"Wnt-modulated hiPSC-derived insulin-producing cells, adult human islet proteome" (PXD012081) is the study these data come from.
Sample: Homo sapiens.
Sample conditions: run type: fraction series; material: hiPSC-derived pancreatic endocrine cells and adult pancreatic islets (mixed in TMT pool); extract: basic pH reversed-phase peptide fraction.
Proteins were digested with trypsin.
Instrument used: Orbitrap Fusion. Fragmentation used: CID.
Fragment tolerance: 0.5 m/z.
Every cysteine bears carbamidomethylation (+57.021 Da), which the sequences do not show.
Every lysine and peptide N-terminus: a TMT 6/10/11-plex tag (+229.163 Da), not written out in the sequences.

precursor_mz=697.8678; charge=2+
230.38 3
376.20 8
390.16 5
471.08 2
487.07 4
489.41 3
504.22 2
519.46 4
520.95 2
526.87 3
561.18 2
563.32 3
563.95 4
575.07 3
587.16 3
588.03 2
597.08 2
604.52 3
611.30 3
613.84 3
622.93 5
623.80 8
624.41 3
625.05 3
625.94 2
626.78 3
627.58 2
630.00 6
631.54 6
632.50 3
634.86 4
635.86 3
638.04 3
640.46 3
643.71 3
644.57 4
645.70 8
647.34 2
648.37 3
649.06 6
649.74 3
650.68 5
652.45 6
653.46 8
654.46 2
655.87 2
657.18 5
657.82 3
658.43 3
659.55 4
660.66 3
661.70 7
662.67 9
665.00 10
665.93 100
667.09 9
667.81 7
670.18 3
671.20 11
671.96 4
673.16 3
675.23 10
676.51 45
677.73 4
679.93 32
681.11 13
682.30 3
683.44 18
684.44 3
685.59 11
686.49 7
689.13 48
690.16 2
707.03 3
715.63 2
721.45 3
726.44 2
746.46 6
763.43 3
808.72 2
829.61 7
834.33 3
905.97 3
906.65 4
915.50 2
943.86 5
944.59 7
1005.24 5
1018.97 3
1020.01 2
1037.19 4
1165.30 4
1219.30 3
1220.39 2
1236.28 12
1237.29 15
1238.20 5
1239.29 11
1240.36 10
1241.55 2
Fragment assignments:
y1: 376.20
y2: 489.41
y4: 763.43
b1: 390.16
b2: 504.22
prec-H2O^2: 689.13
Sequence: CNQNCLK
Match confidence: 0.90
Alternatives: none close
Mods: only the fixed ones
Precursor mass error: -0.1 ppm
Matched intensity: 10%
Bonds covered: 5 of 6